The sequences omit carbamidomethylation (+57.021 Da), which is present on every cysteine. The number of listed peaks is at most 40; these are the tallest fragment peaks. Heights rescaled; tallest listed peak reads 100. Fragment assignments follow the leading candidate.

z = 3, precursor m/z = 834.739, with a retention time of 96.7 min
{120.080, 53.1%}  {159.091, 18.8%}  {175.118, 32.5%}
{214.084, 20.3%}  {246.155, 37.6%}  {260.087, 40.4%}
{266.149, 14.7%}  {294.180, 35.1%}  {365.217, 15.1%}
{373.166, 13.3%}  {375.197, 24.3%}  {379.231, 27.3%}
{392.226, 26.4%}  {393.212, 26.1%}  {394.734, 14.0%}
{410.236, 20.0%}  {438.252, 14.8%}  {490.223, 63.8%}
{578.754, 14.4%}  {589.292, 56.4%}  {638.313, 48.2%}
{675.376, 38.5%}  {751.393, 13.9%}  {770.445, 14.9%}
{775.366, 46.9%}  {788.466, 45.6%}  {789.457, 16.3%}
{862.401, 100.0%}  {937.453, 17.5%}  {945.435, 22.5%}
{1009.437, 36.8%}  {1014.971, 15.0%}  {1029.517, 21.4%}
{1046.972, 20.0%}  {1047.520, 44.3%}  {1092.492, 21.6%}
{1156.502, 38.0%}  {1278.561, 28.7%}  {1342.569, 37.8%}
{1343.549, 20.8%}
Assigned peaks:
y1 +R	175.118
y2 +A	246.155
y3 +E	375.197
y4 +D	490.223
y5 +V	589.292
y6 +W	775.366
y7 +S	862.401
y8 +M[Oxidation]	1009.437
y9 +F	1156.502
y9++	578.754
y11 +GE	1342.569
y19++	1046.972
b4	410.236
b7 +PPA	675.376
b8 +I	788.466
y8-CH4SO	945.435
y11-CH4SO	1278.561
b4-H2O	392.226
b4-NH3	393.212
b8-H2O	770.445
b11-H2O	1029.517
internal-SGD	260.087
internal-APP	266.149
internal-ISGD	373.166
internal-PLAP	379.231
imm. F	120.080
imm. W	159.091
Peptide call: QPLAPPAISGDLGEFM[Oxidation]SWVDEAR
Probability: 99%
Also possible: none found
Modified residues: oxidation on M16
Monoisotopic mass: 2501.1897 Da
Backbone bonds with an ion: 13 of 22
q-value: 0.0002
Order not shown by the fragments: Q1-A4, P5-A7, S9-L12, G13-E14

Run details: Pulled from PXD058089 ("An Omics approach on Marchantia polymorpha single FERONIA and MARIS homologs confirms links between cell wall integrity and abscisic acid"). Organism: Marchantia polymorpha. The sample: run type: fraction series; material: thallus with rhizoids; pooled conditions: Tak-1, Tak-2, Mpfer-1, Mpmri-1; extract: strong cation exchange fractionation; fraction: SCX fraction 6. The protease used was trypsin. Acquisition details: instrument Q Exactive Plus, fragmentation HCD.